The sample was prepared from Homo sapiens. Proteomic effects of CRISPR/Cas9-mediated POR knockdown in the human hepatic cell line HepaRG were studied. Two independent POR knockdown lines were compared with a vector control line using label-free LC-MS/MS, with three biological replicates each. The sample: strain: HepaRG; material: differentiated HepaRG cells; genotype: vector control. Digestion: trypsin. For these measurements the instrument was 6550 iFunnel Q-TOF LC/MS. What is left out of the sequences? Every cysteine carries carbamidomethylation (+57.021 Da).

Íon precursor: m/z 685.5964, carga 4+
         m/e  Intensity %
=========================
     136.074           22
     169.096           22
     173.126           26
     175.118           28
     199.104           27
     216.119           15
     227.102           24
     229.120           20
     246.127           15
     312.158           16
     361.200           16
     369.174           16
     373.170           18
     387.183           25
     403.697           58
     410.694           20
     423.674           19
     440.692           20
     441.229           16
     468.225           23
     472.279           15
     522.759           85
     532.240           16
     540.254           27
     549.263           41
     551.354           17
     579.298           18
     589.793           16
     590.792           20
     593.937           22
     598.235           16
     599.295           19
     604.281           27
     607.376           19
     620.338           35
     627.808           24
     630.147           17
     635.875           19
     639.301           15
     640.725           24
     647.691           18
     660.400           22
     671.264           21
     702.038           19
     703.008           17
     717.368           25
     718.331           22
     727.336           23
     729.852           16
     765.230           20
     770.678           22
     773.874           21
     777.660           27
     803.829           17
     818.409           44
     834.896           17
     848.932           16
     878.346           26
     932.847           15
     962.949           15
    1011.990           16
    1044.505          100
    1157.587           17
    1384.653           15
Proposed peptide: FPHLQNCVTVGESLLPETLENWR
Confidence: strong
Alternative assignments: n/a
Modified residues: only the fixed ones
Share of listed intensity explained: 35%
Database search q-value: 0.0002
Source protein: Acyl-coenzyme A synthetase ACSM2A, mitochondrial (ACSM2A, Q08AH3)
Measured neutral mass: 2738.356 Da
Order not shown by the fragments: F1-T9, V10-L14, P16-E17, E20-N21
Peaks accounted for:
175.118 y1
361.200 y2
604.281 y4
717.368 y5
818.409 y6
1044.505 y8
522.759 y8++
1157.587 y9
579.298 y9++
549.263 b9++
1011.990 b18++
440.692 b7-NH3++
540.254 b9-H2O++
589.793 b10-H2O++
373.170 internal-VGES
387.183 internal-TVGE